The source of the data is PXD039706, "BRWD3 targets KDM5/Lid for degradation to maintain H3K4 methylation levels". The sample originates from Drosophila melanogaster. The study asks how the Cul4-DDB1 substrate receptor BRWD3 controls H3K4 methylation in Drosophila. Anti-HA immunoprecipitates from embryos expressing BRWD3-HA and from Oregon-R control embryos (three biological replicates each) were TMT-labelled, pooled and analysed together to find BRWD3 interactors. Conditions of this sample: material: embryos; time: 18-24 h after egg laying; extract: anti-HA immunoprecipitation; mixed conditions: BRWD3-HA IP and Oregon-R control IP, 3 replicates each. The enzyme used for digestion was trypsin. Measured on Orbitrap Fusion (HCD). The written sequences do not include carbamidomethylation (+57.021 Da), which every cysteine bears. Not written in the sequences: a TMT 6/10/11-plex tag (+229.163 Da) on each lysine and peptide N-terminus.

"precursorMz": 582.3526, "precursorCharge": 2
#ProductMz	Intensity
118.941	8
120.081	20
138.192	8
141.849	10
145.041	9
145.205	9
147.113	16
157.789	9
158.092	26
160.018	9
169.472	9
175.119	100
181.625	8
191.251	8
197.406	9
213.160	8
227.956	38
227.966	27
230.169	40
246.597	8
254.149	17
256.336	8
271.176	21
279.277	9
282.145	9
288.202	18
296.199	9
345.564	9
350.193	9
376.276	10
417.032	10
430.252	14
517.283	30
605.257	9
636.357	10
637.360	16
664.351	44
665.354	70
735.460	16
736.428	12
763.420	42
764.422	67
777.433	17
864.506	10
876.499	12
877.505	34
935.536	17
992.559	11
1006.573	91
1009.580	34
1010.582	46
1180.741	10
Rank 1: AESFVILR - 0.98
Calculated monoisotopic mass: 1162.6913 Da
Share of listed intensity explained: 34%
Bonds covered: 6 of 7
From protein: Actin-related protein 2/3 complex subunit 4 (Arpc4, Q9VMH2)
Position in protein: 98-105
Taxon: Drosophila melanogaster
Measured neutral mass: 1162.691 Da
Residues the ladder does not order: A1-E2
Annotation: y1 175.12 | y2 288.20 | b2 430.25 | b3 517.28 | b4 664.35 | b5 763.42 | b6 876.50 | y1-NH3 158.09 | y2-NH3 271.18 | a4 636.36 | imm F 120.08 | whole tag 230.17